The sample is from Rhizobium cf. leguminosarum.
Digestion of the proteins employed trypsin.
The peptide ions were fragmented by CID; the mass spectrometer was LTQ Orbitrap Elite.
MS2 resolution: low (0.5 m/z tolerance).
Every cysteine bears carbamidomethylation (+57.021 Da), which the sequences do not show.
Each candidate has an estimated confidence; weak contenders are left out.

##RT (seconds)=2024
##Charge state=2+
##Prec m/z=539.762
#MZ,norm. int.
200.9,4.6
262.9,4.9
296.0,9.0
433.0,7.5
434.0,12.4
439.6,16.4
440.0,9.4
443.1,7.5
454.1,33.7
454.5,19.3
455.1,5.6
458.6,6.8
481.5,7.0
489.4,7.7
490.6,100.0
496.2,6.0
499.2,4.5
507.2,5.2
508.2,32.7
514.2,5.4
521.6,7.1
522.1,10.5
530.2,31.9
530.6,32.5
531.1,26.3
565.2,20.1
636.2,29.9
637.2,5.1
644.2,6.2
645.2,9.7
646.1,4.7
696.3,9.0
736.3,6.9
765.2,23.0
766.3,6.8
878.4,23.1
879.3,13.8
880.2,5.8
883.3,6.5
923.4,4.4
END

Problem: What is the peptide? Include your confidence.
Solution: VTLEAMDGSR (99%)

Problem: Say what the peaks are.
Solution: 200.9 (b2), 296.0 (b3-H2O), 434.0 (y4), 439.6 (y8^2), 443.1 (b4), 490.6 (y9^2), 496.2 (b5-H2O), 514.2 (b5), 530.6 (precursor-H2O^2), 565.2 (y5), 636.2 (y6), 637.2 (y6 M+1), 645.2 (b6), 646.1 (b6 M+1), 765.2 (y7), 766.3 (y7 M+1), 878.4 (y8), 879.3 (y8 M+1)

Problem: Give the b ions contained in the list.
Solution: b2, b4, b5 and b6.